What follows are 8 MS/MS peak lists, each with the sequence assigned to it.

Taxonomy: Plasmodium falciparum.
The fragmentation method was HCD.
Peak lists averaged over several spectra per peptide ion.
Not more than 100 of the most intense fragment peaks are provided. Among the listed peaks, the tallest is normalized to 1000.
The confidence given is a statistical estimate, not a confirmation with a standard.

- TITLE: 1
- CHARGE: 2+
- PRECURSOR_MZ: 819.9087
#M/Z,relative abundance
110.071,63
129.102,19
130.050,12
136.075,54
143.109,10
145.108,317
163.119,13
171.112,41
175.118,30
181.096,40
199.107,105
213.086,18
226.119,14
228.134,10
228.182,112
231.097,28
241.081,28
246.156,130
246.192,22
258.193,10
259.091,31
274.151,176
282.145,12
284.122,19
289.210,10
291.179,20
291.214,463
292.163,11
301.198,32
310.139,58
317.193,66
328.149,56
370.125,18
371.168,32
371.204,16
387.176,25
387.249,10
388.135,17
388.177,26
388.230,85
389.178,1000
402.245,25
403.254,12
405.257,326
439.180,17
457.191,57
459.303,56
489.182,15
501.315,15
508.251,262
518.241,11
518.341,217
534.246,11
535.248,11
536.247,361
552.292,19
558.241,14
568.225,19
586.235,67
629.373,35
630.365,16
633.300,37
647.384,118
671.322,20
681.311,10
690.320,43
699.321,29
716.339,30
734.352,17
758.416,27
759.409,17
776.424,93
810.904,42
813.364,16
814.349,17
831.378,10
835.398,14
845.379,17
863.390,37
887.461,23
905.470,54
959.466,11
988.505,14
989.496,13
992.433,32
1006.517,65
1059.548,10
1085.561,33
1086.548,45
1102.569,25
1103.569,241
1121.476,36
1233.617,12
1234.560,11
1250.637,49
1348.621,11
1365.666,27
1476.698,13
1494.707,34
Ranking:
* [+144.1021]-EDFPTEEELNK[+144.1021]: 99%
Modified residues: an iTRAQ 4-plex tag on the N-terminus and an iTRAQ 4-plex tag on K11
Molecular formula: C66[13C]6H111N15[15N]2O26
Intensity explained: 84%
Bonds covered: 10 of 10
Residues whose order the peaks leave open: none
Fragment annotation:
- b2, 389.178
- y1, 291.214
- b3, 536.247
- y2, 405.257
- whole tag, 145.108
- a3, 508.251
- y8, 1103.569
- y3, 518.341
- b1, 274.151
- a1, 246.156
- y4, 647.384
- PT internal, 199.107
- y5, 776.424
- y2-NH3, 388.230
- PTEEE internal, 586.235
- y7, 1006.517
- PTE-H2O internal, 310.139
- PTEE internal, 457.191
- PTE internal, 328.149
- y6, 905.470
- y9, 1250.637
- y8-NH3, 1086.548
- parent-H2O++, 810.904
- PT-CO internal, 171.112
- PT-H2O internal, 181.096
- b4, 633.300
- b6, 863.390
- b8, 1121.476
- y4-H2O, 629.373
- y8-H2O, 1085.561
- b2-H2O, 371.168
- b7, 992.433
- EE internal, 259.091
- b5-H2O, 716.339
- PTEEEL internal, 699.321
- TE internal, 231.097
- EE-H2O internal, 241.081
- y10, 1365.666
- y5-H2O, 758.416
- y6-H2O, 887.461
- y8++, 552.292
- EEE-H2O internal, 370.125
- TE-H2O internal, 213.086
- b5, 734.352
- EEE internal, 388.135
- y5-H2O 13C, 759.409
- b6-H2O, 845.379
- y3-NH3, 501.315
- TEEE internal, 489.182
- y7-H2O, 988.505
- a6, 835.398
- y7-NH3, 989.496
- y9-NH3, 1233.617
- b3-H2O, 518.241
- b9, 1234.560
- y2-H2O, 387.249
- LN internal, 228.134

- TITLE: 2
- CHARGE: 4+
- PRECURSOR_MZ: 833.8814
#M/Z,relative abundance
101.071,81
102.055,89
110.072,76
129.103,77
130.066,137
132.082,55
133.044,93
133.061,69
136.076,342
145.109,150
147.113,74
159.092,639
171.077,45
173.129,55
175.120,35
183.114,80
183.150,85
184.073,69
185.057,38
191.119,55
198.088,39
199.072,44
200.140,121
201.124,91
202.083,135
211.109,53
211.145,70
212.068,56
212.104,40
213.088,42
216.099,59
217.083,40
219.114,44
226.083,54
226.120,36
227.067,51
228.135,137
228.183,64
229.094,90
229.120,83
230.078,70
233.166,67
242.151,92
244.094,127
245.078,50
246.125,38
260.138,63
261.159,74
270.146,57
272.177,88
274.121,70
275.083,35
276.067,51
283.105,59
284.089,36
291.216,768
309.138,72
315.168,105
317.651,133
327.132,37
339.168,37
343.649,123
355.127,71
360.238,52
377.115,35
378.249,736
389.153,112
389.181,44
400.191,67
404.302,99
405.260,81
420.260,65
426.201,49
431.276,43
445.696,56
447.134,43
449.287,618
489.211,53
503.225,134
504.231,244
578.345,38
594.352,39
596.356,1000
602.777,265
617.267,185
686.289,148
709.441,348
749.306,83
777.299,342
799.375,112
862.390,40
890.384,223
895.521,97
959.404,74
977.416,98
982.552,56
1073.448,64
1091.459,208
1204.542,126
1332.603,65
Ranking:
* [+144.1021]-DENNC[+57.0215]ISNLQVEDQGNC[+57.0215]DTSWIFASK[+144.1021]: 99%
Modified residues: an iTRAQ 4-plex tag on the N-terminus, carbamidomethylation on C5, carbamidomethylation on C17 and an iTRAQ 4-plex tag on K26
Molecular formula: C133[13C]6H214N38[15N]2O51S2
Intensity explained: 71%
Bonds covered: 17 of 25
Residues whose order the peaks leave open: V11-T19
Fragment annotation:
- y4, 596.356
- y1, 291.216
- y2, 378.249
- imm(W), 159.092
- y3, 449.287
- y5, 709.441
- b5, 777.299
- b6, 890.384
- b8, 1091.459
- b4, 617.267
- whole tag, 145.109
- NL internal, 228.135
- SN internal, 202.083
- b3, 503.225
- EN internal, 244.094
- b9, 1204.542
- NL-CO internal, 200.140
- ISN internal, 315.168
- b7, 977.416
- y6, 895.521
- imm(C(cam)), 133.044
- LQ internal, 242.151
- IS internal, 201.124
- NN internal, 229.094
- imm(E), 102.055
- VE internal, 229.120
- a5, 749.306
- imm(Q), 101.071
- IS-H2O internal, 183.114
- b7-H2O, 959.404
- IF internal, 261.159
- C[+57.0215]I internal, 274.121
- SN-H2O internal, 184.073
- IF-CO internal, 233.166
- b10, 1332.603
- b8-H2O, 1073.448
- b1, 260.138
- EN-CO internal, 216.099
- y7, 982.552
- FA-CO internal, 191.119
- IS-CO internal, 173.129
- EN-H2O internal, 226.083
- VE-H2O internal, 211.109
- y2-H2O, 360.238
- ED-H2O internal, 227.067
- C[+57.0215]D internal, 276.067
- ED internal, 245.078
- FA internal, 219.114
- b2, 389.181
- DT-H2O internal, 199.072
- y3-H2O, 431.276
- GNC[+57.0215]D internal, 447.134
- a6, 862.390
- DT internal, 217.083
- y4-H2O, 578.345
- C[+57.0215]I-CO internal, 246.125
- C[+57.0215]DT internal, 377.115
- NC[+57.0215] internal, 275.083

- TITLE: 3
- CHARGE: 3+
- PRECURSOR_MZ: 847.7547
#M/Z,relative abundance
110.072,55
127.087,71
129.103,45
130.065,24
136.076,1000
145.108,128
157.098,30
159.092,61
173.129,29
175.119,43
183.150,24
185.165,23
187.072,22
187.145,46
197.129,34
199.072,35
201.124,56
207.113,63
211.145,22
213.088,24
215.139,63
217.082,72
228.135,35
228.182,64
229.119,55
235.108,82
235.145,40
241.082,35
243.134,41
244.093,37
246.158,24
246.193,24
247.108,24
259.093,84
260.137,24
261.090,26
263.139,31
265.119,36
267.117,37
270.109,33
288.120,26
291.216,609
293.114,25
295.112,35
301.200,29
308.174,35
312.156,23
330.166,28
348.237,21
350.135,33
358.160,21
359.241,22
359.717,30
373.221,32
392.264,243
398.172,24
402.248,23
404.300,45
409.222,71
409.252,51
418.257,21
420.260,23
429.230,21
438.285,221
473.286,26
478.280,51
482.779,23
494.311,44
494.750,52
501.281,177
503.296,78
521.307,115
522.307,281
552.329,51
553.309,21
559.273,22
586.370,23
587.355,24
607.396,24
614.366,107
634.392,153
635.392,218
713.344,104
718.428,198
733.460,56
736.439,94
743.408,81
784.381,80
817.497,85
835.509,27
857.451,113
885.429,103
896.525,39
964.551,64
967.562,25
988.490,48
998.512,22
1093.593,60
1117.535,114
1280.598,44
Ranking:
* [+144.1021]-DLQIENMEYMYAYVLETK[+144.1021]: 99%
Modified residues: an iTRAQ 4-plex tag on the N-terminus and an iTRAQ 4-plex tag on K18
Molecular formula: C109[13C]6H177N23[15N]2O35S2
Intensity explained: 52%
Bonds covered: 16 of 17
Residues whose order the peaks leave open: M10-Y11
Fragment annotation:
- imm(Y), 136.076
- y1, 291.216
- y2, 392.264
- b3, 501.281
- y4, 634.392
- whole tag, 145.108
- y3, 521.307
- b8, 1117.535
- b6, 857.451
- b4, 614.366
- YA internal, 235.108
- b5, 743.408
- y3-H2O, 503.296
- IE-CO internal, 215.139
- YA-CO internal, 207.113
- y5, 733.460
- b7, 988.490
- b9, 1280.598
- IE internal, 243.134
- YV-CO internal, 235.145
- y6, 896.525
- EN internal, 244.093
- YM-CO internal, 267.117
- EY-CO internal, 265.119
- YM internal, 295.112
- b2, 373.221
- YV internal, 263.139
- ME internal, 261.090
- a3, 473.286
- y7, 967.562
- EY internal, 293.114
- b1, 260.137
- YAY internal, 398.172
- a4, 586.370

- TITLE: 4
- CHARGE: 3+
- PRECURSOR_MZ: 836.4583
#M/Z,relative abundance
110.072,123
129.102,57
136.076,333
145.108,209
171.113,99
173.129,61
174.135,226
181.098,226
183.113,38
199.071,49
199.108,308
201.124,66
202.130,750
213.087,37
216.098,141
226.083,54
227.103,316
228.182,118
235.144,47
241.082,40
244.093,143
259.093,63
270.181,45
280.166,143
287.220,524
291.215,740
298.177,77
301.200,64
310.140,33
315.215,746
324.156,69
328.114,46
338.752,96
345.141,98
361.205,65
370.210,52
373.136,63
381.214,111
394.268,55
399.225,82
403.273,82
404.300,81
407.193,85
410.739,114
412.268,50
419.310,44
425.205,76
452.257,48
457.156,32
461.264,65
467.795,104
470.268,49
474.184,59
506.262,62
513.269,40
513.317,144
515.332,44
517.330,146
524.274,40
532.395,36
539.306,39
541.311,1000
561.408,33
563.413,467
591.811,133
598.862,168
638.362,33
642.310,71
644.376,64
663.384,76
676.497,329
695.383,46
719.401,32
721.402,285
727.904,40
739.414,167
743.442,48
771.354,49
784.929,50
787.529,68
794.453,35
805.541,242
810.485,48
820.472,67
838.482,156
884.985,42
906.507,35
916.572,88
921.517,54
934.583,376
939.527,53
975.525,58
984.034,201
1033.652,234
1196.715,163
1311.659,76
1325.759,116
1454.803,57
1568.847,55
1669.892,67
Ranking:
* [+144.1021]-GLPEPTVTNEEYVEELK[+144.1021]K[+144.1021]: 99%
Modified residues: an iTRAQ 4-plex tag on the N-terminus, an iTRAQ 4-plex tag on K17 and an iTRAQ 4-plex tag on K18
Molecular formula: C104[13C]9H183N24[15N]3O36
Intensity explained: 85%
Bonds covered: 17 of 17
Residues whose order the peaks leave open: none
Fragment annotation:
- b4, 541.311
- b1, 202.130
- b2, 315.215
- y1, 291.215
- a2, 287.220
- y2, 563.413
- y5, 934.583
- imm(Y), 136.076
- y3, 676.497
- PE internal, 227.103
- PT internal, 199.108
- b6-H2O, 721.402
- y4, 805.541
- y6, 1033.652
- PT-H2O internal, 181.098
- a1, 174.135
- whole tag, 145.108
- y14++, 984.034
- y7++, 598.862
- b6, 739.414
- y7, 1196.715
- b7, 838.482
- y6++, 517.330
- a4, 513.317
- NE internal, 244.093
- PTV-H2O internal, 280.166
- TN internal, 216.098
- y8, 1325.759
- y5++, 467.795
- PT-CO internal, 171.113
- TNE internal, 345.141
- y3++, 338.752
- y5-H2O, 916.572
- y4++, 403.273
- PTVT internal, 399.225
- PTV internal, 298.177
- PEPT internal, 425.205
- b11, 1311.659
- y8++, 663.384
- PTVTNE internal, 642.310
- PEP internal, 324.156
- y4-H2O, 787.529
- y11, 1669.892
- b7-H2O, 820.472
- TV internal, 201.124
- EELK[+144.1021] internal, 644.376
- EE internal, 259.093
- NEE internal, 373.136
- TV-CO internal, 173.129
- TNEE internal, 474.184
- y14-NH3++, 975.525
- y9, 1454.803
- y10, 1568.847
- b8-H2O, 921.517
- NE-H2O internal, 226.083
- b8, 939.527
- b3, 412.268
- y10++, 784.929
- a7, 810.485
- ELK[+144.1021] internal, 515.332
- y12++, 884.985
- EE-H2O internal, 241.082
- PEPTV internal, 524.274
- PTVTN internal, 513.269
- y9++, 727.904
- TV-H2O internal, 183.113
- b5, 638.362

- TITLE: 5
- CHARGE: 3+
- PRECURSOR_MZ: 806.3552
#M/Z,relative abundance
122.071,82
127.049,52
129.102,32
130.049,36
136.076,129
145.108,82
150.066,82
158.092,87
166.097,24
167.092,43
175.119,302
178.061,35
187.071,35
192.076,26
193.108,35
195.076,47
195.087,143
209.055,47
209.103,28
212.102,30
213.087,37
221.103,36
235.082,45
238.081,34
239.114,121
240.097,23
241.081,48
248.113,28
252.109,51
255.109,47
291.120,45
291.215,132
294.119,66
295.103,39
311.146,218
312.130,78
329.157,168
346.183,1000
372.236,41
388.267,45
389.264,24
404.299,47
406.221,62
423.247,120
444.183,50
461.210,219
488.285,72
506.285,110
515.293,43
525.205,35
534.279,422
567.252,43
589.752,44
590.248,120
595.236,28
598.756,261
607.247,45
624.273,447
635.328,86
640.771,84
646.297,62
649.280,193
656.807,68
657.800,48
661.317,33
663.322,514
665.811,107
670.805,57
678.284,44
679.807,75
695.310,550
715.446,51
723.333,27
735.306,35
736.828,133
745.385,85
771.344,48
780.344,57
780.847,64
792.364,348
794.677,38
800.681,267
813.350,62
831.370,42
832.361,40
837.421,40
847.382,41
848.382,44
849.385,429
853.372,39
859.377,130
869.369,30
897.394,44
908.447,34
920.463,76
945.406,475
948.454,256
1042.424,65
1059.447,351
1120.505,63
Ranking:
* [+144.1021]-FNQEEGVGDTHNSYAYDGNR: 99%
Modified residues: an iTRAQ 4-plex tag on the N-terminus
Molecular formula: C99[13C]3H145N30[15N]O38
Intensity explained: 75%
Bonds covered: 16 of 19
Residues whose order the peaks leave open: F1-N2, G8-D9, G18-N19
Fragment annotation:
- y3, 346.183
- y6, 695.310
- b4, 663.322
- y8, 945.406
- y5, 624.273
- b6, 849.385
- b3, 534.279
- y9, 1059.447
- b5, 792.364
- y1, 175.119
- parent-NH3+++, 800.681
- y10++, 598.756
- b7, 948.454
- y4, 461.210
- y11++, 649.280
- y3-NH3, 329.157
- b12++, 736.828
- imm(Y), 136.076
- TH internal, 239.114
- y10-NH3++, 590.248
- a3, 506.285
- y1-NH3, 158.092
- a4, 635.328
- y11-NH3++, 640.771
- whole tag, 145.108
- a7, 920.463
- b11++, 679.807
- y9-NH3, 1042.424
- b13++ 13C, 780.847
- b9, 1120.505
- y15++, 813.350
- b2, 406.221
- b4-NH3, 646.297
- b11-H2O++, 670.805
- b13++, 780.344
- HN internal, 252.109
- y4-NH3, 444.183
- b13-H2O++, 771.344
- y5-NH3, 607.247
- y6-NH3, 678.284
- b15++, 897.394
- y10-H2O++, 589.752
- b6-H2O, 831.370
- b6-NH3, 832.361
- b14-NH3++, 853.372
- TH-H2O internal, 221.103
- y13++, 735.306
- EG internal, 187.071

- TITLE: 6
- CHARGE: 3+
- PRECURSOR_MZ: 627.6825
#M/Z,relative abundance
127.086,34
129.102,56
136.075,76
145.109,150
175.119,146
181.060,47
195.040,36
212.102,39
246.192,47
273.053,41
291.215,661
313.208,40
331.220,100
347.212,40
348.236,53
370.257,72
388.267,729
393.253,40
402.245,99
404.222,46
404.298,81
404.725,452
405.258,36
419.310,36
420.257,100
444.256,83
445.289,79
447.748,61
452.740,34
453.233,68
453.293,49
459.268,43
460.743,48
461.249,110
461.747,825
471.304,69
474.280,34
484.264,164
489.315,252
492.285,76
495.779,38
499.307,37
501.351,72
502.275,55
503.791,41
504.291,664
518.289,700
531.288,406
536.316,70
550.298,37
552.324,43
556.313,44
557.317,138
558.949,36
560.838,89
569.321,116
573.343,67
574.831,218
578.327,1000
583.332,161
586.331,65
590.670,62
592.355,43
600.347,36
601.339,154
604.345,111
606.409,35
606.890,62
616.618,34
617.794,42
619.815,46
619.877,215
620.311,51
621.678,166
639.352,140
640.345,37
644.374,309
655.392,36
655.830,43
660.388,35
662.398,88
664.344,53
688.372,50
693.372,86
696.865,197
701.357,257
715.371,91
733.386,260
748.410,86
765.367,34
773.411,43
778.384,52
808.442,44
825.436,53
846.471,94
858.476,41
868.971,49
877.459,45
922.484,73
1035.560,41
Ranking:
* [+144.1021]-EFK[+144.1021]DNLIEDTPK[+144.1021]: 99%
Modified residues: an iTRAQ 4-plex tag on the N-terminus, an iTRAQ 4-plex tag on K3 and an iTRAQ 4-plex tag on K12
Molecular formula: C76[13C]9H137N18[15N]3O26
Intensity explained: 44%
Bonds covered: 9 of 11
Residues whose order the peaks leave open: E1-K3
Fragment annotation:
- b5++, 461.747
- y2, 388.267
- b6++, 518.289
- y1, 291.215
- b4++, 404.725
- y5, 733.386
- y3, 489.315
- b7++, 574.831
- b9++, 696.865
- parent-H2O+++, 621.678
- whole tag, 145.109
- b8++, 639.352
- y4, 604.345
- y6, 846.471
- y5-H2O, 715.371
- b5, 922.484
- y2-H2O, 370.257
- y3-H2O, 471.304
- b5-NH3++, 453.233
- y4-H2O, 586.331
- K[+144.1021]DN internal, 502.275
- b4, 808.442
- b3++, 347.212
- b5-H2O++, 452.740

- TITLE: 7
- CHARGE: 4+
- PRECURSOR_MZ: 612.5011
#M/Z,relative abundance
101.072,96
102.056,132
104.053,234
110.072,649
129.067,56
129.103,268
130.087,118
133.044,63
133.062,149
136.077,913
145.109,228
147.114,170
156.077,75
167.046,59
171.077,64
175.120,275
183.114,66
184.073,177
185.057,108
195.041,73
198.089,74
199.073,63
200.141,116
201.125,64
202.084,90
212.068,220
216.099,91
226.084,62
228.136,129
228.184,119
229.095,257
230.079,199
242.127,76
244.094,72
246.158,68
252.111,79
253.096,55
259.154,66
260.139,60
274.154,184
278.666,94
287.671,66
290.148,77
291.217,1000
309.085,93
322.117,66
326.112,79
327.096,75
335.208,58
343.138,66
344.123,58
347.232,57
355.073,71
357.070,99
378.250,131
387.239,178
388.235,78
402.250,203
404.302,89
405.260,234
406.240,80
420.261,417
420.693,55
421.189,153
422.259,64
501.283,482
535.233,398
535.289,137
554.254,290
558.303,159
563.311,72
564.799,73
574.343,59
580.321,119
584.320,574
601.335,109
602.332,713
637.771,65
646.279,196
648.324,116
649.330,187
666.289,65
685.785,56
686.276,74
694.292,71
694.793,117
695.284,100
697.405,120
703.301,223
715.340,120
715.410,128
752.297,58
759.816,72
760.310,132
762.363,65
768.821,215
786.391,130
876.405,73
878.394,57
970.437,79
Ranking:
* [+144.1021]-EINTIMNS[+79.9663]DHS[+79.9663]DHNDEK[+144.1021]: 99%
Modified residues: an iTRAQ 4-plex tag on the N-terminus, phosphorylation on S8, phosphorylation on S11 and an iTRAQ 4-plex tag on K17
Molecular formula: C87[13C]6H149N27[15N]2O42P2S
Intensity explained: 40%
Bonds covered: 10 of 16
Residues whose order the peaks leave open: M6-D12
Fragment annotation:
- y1, 291.217
- b4, 602.332
- imm(H), 110.072
- b4-H2O, 584.320
- b3, 501.283
- y2, 420.261
- y8-H3PO4++, 554.254
- imm(M), 104.053
- whole tag, 145.109
- y2-H2O, 402.250
- y4, 649.330
- b1, 274.154
- b2, 387.239
- y3, 535.289
- imm(E), 102.056
- y5, 786.391
- b5, 715.410
- b5-H2O, 697.405
- y7-H3PO4, 970.437
- a1, 246.158
- a4, 574.343
- y11-H3PO4++, 752.297

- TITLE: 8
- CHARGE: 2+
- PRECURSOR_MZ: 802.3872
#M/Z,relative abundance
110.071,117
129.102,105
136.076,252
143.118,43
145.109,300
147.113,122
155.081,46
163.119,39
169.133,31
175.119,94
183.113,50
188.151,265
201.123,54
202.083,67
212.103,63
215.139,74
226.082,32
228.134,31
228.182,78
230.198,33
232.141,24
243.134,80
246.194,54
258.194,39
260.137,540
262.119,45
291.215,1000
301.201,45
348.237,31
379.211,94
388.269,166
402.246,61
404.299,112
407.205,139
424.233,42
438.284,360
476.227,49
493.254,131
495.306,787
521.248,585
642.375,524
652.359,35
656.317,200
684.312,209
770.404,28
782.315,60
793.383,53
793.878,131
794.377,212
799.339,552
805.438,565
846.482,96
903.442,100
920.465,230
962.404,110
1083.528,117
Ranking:
* [+144.1021]-DFNYDYFGFK[+144.1021]: 99%
Modified residues: an iTRAQ 4-plex tag on the N-terminus and an iTRAQ 4-plex tag on K10
Molecular formula: C73[13C]6H102N14[15N]2O20
Intensity explained: 77%
Bonds covered: 9 of 9
Residues whose order the peaks leave open: none
Fragment annotation:
- y1, 291.215
- y3, 495.306
- b3, 521.248
- y5, 805.438
- b5, 799.339
- b1, 260.137
- y4, 642.375
- y2, 438.284
- whole tag, 145.109
- imm(Y), 136.076
- y6, 920.465
- parent-NH3++ 13C, 794.377
- b4, 684.312
- a4, 656.317
- b2, 407.205
- a3, 493.254
- parent-NH3++, 793.878
- y7, 1083.528
- b6, 962.404
- y6-NH3, 903.442
- a2, 379.211
- b5-NH3, 782.315
- parent-H2O++, 793.383
- FN internal, 262.119
- a1, 232.141